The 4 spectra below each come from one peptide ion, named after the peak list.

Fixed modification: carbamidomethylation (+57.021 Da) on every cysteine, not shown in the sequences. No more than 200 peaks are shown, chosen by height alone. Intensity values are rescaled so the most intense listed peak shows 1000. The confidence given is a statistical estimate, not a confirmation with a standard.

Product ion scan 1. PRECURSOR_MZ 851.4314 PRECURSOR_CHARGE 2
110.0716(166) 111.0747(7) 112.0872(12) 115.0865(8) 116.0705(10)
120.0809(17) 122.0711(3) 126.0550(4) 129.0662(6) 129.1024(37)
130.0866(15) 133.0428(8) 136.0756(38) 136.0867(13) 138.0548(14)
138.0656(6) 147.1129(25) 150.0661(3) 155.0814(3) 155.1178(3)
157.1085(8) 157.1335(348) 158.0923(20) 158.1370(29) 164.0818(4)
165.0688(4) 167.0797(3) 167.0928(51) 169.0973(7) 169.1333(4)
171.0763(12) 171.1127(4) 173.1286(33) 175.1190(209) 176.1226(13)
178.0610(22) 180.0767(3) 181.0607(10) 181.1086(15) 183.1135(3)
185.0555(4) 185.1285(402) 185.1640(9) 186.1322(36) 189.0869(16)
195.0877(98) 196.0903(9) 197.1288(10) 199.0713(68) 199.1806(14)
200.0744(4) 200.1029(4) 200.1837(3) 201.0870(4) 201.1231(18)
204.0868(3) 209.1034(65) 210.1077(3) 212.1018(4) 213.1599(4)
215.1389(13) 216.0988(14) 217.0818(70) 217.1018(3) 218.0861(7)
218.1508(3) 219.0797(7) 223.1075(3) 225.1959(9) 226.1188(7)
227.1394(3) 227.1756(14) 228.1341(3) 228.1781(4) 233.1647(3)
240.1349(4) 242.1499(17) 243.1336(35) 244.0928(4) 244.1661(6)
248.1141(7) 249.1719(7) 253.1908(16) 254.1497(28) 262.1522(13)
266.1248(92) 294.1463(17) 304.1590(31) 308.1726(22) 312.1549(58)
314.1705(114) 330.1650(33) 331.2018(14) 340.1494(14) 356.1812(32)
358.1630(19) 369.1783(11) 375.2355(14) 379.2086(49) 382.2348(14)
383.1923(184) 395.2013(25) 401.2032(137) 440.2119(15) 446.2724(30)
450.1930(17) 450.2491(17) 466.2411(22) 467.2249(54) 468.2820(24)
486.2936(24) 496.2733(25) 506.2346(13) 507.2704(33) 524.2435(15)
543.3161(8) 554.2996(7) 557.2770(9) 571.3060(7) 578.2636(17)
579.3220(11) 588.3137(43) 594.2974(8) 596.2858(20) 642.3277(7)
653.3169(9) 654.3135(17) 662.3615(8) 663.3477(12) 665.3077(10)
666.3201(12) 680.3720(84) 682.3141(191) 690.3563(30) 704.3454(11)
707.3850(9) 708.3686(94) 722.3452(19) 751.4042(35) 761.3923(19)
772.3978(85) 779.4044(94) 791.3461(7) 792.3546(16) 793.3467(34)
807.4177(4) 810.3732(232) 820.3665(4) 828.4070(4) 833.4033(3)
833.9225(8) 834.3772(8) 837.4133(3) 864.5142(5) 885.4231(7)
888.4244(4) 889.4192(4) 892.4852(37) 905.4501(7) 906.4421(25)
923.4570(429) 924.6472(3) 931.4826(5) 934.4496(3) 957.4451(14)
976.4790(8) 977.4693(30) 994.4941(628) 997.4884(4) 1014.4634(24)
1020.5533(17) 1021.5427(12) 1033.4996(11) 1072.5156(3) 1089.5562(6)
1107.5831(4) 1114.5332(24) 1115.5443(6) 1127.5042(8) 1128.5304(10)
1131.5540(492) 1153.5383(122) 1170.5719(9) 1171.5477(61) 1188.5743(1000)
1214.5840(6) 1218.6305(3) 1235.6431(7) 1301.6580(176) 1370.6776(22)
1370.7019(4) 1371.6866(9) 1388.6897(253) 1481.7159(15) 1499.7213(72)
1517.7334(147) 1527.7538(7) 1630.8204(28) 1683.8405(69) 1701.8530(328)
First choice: ALESIGHALQSQYER, probability 0.99
Chemical formula: C73H116N22O25
Annotation:
* 1188.5743 = y10
* 994.4941 = y8
* 1131.5540 = y9
* 923.4570 = y7
* 185.1285 = b2
* 157.1335 = a2
* 1701.8530 = precursor
* 1388.6897 = y12
* 810.3732 = y6
* 175.1190 = y1
* 682.3141 = y5
* 383.1923 = b4-18
* 1301.6580 = y11
* 110.0716 = immonium H
* 1517.7334 = y13
* 401.2032 = b4
* 314.1705 = b3
* 195.0877 = int. GH
* 708.3686 = b7
* 779.4044 = b8
* 266.1248 = int. GHA
* 680.3720 = a7
* 1499.7213 = y13-18
* 217.0818 = int. ES
* 199.0713 = int. ES-18
* 209.1034 = int. HA
* 1171.5477 = y10-17
* 312.1549 = int. LES-18
* 467.2249 = y3
* 167.0928 = int. GH-28
* 379.2086 = int. IGHA
* 136.0756 = immonium Y
* 892.4852 = b9
* 186.1322 = b2 M+1
* 751.4042 = a8
* 243.1336 = int. LE
* 793.3467 = y6-17
* 173.1286 = int. SI-28
* 330.1650 = int. LES
* 304.1590 = y2
* 690.3563 = b7-18
* 977.4693 = y8-17
* 158.1370 = a2 M+1
* 1630.8204 = y14
* 496.2733 = b5-18
* 395.2013 = int. SIGH
* 1114.5332 = y9-17
* 308.1726 = int. IGH
* 1370.6776 = y12-18
* 158.0923 = y1-17
* 761.3923 = b8-18
* 201.1231 = int. SI
* 450.1930 = y3-17
* 450.2491 = int. HALQ
* 242.1499 = int. LQ
* 1020.5533 = b10
* 189.0869 = int. ES-28
* 181.1086 = int. HA-28
* 216.0988 = int. QS
* 215.1389 = int. LE-28
* 176.1226 = y1 M+1
* 112.0872 = immonium R-17
* 557.2770 = y9-18^2
* 1170.5719 = y10-18
* 196.0903 = int. GH M+1
* 1371.6866 = y12-18 M+1
* 157.1085 = y1-18
* 543.3161 = a6
* 976.4790 = y8-18
* 571.3060 = b6
* 905.4501 = y7-18
* 1235.6431 = b12
* 111.0747 = immonium H M+1
* 218.0861 = int. ES M+1
* 642.3277 = y11-18^2
* 1527.7538 = b14
* 1115.5443 = y9-17 M+1
* 171.1127 = int. IG
* 200.0744 = int. ES-18 M+1
* 1107.5831 = b11
* 183.1135 = int. SI-18
* 210.1077 = int. HA M+1
* 217.1018 = int. QS M+1

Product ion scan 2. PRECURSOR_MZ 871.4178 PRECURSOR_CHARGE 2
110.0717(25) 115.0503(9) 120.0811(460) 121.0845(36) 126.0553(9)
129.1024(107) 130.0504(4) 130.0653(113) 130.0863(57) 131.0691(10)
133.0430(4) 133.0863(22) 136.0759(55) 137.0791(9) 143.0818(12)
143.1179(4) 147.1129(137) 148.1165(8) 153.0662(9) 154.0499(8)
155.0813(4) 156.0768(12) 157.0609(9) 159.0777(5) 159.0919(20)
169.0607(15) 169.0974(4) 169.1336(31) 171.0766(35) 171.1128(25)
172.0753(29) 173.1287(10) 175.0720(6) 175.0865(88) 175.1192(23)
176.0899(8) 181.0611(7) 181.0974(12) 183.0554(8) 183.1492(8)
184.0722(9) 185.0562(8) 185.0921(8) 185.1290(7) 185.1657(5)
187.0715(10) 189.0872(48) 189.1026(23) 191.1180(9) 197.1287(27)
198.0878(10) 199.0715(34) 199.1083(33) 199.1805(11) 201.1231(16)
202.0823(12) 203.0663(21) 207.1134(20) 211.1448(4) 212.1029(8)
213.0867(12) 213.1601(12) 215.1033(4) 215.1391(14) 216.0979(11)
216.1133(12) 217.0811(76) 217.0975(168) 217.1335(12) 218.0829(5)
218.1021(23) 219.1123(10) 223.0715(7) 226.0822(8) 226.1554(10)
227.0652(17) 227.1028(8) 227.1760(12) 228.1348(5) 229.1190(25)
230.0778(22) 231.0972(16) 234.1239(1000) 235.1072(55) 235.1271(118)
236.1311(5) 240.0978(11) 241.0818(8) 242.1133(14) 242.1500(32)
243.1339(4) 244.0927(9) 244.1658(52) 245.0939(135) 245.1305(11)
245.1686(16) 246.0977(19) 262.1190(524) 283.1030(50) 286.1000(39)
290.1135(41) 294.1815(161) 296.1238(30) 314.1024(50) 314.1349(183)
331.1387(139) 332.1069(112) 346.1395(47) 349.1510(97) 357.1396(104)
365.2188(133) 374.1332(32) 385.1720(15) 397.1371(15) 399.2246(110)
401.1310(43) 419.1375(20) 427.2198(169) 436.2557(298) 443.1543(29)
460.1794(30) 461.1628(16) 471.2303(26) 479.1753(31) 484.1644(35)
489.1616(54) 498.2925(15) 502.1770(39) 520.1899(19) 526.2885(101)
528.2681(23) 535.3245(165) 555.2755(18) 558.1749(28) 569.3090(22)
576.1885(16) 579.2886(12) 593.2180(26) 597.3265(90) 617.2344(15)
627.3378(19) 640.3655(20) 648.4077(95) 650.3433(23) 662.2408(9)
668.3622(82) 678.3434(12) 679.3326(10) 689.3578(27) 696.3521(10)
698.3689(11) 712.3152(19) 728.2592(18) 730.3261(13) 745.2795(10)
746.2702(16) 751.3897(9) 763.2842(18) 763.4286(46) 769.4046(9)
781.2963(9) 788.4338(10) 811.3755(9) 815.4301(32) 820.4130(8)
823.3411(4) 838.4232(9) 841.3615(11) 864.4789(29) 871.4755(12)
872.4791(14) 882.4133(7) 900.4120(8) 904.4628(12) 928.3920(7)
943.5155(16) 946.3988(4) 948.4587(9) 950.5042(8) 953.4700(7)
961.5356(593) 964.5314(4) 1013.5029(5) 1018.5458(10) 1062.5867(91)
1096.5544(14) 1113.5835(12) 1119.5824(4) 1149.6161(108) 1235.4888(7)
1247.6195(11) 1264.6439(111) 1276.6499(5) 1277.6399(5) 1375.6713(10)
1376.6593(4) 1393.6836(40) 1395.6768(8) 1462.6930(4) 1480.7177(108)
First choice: NFSEDSTPTDIVAAFK, probability 0.99
Chemical formula: C77H116N18O28
Annotation:
* 234.1239 = a2
* 961.5356 = y9
* 262.1190 = b2
* 120.0811 = immonium F
* 436.2557 = y4
* 314.1349 = int. PTD
* 427.2198 = int. PTDI
* 217.0975 = int. FS-18
* 535.3245 = y5
* 294.1815 = y2
* 331.1387 = b3-18
* 147.1129 = y1
* 245.0939 = b2-17
* 365.2188 = y3
* 235.1271 = a2 M+1
* 332.1069 = int. SED
* 1264.6439 = y12
* 399.2246 = int. DIVA
* 1480.7177 = y14
* 1149.6161 = y11
* 129.1024 = y1-18
* 526.2885 = int. PTDIV
* 349.1510 = b3
* 648.4077 = y6
* 1062.5867 = y10
* 597.3265 = int. PTDIVA
* 217.0811 = int. SE
* 130.0863 = y1-17
* 235.1072 = int. FS
* 189.0872 = int. ST
* 763.4286 = y7
* 1393.6836 = y13
* 121.0845 = immonium F M+1
* 171.0766 = int. ST-18
* 199.0715 = int. SE-18
* 199.1083 = int. TP
* 242.1500 = int. VAA
* 479.1753 = int. FSED
* 296.1238 = int. PTD-18
* 460.1794 = b4-18
* 864.4789 = y8
* 593.2180 = b5
* 171.1128 = int. VA
* 229.1190 = int. DI
* 218.1021 = int. FS-18 M+1
* 203.0663 = int. DS
* 207.1134 = int. FS-28
* 246.0977 = b2-17 M+1
* 763.2842 = b7-18
* 461.1628 = b4-17
* 576.1885 = b5-17
* 201.1231 = int. DI-28
* 181.0974 = int. TP-18
* 213.1601 = int. IV
* 143.0818 = int. AA
* 1247.6195 = y12-17
* 219.1123 = int. AF
* 1375.6713 = y13-18
* 191.1180 = int. AF-28
* 781.2963 = b7
* 662.2408 = b6-18
* 185.0562 = int. DS-18
* 148.1165 = y1 M+1
* 175.0720 = int. DS-28
* 185.1657 = int. IV-28
* 236.1311 = a2 M+2
* 218.0829 = int. SE M+1
* 143.1179 = int. VA-28

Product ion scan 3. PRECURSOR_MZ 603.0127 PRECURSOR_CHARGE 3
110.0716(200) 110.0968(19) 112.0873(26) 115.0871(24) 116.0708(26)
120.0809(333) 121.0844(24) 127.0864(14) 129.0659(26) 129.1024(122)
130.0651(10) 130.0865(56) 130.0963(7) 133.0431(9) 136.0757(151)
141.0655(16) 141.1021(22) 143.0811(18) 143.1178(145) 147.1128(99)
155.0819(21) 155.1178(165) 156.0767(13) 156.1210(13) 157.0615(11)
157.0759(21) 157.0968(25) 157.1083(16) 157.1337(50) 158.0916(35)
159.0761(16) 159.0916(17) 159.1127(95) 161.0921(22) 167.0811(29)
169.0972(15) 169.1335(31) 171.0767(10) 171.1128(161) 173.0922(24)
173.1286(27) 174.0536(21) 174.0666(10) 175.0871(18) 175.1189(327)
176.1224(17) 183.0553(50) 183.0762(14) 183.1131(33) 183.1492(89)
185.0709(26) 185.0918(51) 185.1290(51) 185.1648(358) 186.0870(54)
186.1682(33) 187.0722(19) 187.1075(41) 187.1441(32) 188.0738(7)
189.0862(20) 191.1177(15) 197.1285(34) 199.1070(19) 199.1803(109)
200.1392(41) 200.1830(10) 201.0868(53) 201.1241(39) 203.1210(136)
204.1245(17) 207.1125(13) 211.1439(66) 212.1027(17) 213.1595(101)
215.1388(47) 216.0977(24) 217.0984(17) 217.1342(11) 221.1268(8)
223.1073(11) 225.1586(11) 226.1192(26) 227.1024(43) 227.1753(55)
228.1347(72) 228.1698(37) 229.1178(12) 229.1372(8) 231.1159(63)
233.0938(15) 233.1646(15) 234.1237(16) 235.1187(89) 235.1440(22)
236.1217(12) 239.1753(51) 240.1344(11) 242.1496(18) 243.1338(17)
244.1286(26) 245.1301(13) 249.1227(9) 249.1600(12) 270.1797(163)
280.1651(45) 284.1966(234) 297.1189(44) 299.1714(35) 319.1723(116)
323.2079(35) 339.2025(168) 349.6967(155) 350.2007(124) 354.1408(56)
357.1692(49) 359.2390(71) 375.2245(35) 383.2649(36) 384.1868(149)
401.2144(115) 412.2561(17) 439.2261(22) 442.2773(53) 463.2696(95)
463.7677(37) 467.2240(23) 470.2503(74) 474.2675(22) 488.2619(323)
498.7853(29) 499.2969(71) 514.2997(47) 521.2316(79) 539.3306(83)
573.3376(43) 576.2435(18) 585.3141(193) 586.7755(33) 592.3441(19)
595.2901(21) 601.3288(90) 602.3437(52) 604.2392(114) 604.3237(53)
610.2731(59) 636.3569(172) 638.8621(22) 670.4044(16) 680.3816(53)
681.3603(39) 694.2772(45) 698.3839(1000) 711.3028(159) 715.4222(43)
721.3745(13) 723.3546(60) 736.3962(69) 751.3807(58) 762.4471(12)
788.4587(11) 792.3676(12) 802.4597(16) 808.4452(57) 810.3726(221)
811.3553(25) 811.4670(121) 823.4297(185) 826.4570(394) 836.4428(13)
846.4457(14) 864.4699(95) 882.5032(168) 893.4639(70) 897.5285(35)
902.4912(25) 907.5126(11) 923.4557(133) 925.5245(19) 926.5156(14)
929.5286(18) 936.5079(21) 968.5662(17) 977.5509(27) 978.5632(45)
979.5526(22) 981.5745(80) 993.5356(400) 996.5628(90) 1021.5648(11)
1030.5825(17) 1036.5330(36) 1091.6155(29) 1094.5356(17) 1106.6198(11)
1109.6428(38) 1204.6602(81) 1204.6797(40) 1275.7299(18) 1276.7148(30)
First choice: HPGPVPLQVALPSLPER, probability 0.99
Chemical formula: C83H135N23O22
Annotation:
* 698.3839 = y6
* 826.4570 = b8
* 175.1189 = y1
* 488.2619 = b5
* 284.1966 = int. VAL
* 110.0716 = immonium H
* 585.3141 = b6
* 882.5032 = y8
* 339.2025 = int. PLQ
* 384.1868 = y3-17
* 811.4670 = y7
* 401.2144 = y3
* 463.2696 = b9^2
* 996.5628 = b10
* 601.3288 = y5
* 235.1187 = b2
* 981.5745 = y9
* 470.2503 = b5-18
* 808.4452 = b8-18
* 680.3816 = b7-18
* 514.2997 = y4
* 681.3603 = y6-17
* 1109.6428 = b11
* 463.7677 = b9^2 M+1
* 158.0916 = y1-17
* 299.1714 = int. QVA
* 897.5285 = a9
* 1276.7148 = b13-17
* 498.7853 = b10^2
* 112.0873 = immonium R-17
* 638.8621 = b13-17^2
* 925.5245 = b9
* 1275.7299 = b13-18
* 968.5662 = a10
* 176.1224 = y1 M+1
* 412.2561 = int. LQVA
* 157.1083 = y1-18
* 236.1217 = b2 M+1
* 907.5126 = b9-18

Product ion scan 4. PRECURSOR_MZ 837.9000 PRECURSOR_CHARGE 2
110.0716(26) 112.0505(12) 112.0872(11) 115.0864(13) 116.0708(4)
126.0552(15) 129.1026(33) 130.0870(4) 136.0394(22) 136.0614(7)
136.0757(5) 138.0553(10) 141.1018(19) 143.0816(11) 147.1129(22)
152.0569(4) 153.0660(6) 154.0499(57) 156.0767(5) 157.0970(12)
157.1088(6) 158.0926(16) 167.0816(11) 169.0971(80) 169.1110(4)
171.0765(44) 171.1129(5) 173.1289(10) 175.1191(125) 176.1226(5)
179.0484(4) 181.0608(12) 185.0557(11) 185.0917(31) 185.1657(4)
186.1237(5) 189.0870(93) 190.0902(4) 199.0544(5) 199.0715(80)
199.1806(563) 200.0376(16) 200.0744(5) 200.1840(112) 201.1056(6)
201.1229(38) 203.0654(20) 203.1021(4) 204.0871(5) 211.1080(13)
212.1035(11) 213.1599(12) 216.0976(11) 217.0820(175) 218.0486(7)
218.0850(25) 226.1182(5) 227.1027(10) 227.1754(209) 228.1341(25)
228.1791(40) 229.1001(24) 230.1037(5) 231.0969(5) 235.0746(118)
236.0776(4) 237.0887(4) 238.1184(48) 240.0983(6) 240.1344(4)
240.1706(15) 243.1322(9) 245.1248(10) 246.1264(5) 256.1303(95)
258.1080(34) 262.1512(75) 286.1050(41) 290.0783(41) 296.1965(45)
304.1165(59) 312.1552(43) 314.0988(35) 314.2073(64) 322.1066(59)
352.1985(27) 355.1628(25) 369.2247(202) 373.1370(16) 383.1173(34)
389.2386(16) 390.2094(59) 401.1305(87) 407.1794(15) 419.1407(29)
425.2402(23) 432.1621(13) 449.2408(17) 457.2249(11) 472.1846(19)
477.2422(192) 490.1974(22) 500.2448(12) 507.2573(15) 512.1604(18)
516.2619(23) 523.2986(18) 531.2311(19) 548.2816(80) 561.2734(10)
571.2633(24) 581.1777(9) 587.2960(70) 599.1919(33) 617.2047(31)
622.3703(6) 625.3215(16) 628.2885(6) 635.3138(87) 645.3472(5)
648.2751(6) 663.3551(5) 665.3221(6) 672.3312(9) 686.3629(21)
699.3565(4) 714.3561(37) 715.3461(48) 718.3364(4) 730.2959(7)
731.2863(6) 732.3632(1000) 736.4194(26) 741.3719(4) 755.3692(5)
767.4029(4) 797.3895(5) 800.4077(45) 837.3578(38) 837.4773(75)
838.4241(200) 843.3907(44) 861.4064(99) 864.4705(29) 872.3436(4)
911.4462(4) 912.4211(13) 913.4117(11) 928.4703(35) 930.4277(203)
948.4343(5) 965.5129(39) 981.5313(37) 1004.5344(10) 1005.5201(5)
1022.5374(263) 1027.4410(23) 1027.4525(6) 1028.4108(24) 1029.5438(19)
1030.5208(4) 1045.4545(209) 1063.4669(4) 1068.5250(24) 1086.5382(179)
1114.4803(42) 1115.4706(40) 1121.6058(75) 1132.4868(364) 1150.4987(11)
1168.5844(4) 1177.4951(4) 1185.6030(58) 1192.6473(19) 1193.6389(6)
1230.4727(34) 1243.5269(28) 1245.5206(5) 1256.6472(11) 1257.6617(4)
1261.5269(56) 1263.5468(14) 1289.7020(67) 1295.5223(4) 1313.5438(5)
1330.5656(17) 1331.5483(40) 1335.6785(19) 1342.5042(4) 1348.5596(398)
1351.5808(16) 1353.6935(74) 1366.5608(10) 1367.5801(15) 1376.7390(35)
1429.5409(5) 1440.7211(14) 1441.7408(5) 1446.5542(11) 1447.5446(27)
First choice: SM(+15.99)SPAVGTQNVAM(+15.99)PPR, probability 0.99
Chemical formula: C68H115N21O24S2
Annotation:
* 1022.5374 = y10-64
* 369.2247 = y3
* 1086.5382 = y10
* 175.1191 = y1
* 235.0746 = b2
* 1121.6058 = y11-64
* 1353.6935 = y13
* 587.2960 = y5
* 1289.7020 = y13-64
* 322.1066 = b3
* 1185.6030 = y11
* 800.4077 = y7
* 171.0765 = b2-64
* 965.5129 = y9-64
* 928.4703 = y8
* 258.1080 = b3-64
* 864.4705 = y8-64
* 352.1985 = y3-17
* 355.1628 = b4-64
* 1068.5250 = y10-18
* 516.2619 = y4
* 490.1974 = b5
* 686.3629 = y6
* 1192.6473 = y12-64
* 1335.6785 = y13-18
* 472.1846 = b5-18
* 523.2986 = y5-64
* 158.0926 = y1-17
* 1440.7211 = y14
* 112.0872 = immonium R-17
* 1256.6472 = y12
* 622.3703 = y6-64
* 157.1088 = y1-18
* 176.1226 = y1 M+1
* 1168.5844 = y11-17
* 236.0776 = b2 M+1
* 911.4462 = y8-17

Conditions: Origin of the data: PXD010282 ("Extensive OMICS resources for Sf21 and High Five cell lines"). Species listed for the study: Spodoptera frugiperda and Trichoplusia ni. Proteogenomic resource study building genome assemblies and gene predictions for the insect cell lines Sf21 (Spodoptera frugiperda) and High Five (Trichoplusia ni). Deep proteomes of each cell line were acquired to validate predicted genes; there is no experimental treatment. The digesting enzyme was trypsin. Charge deconvolution was applied to those fragments whose charge was readable.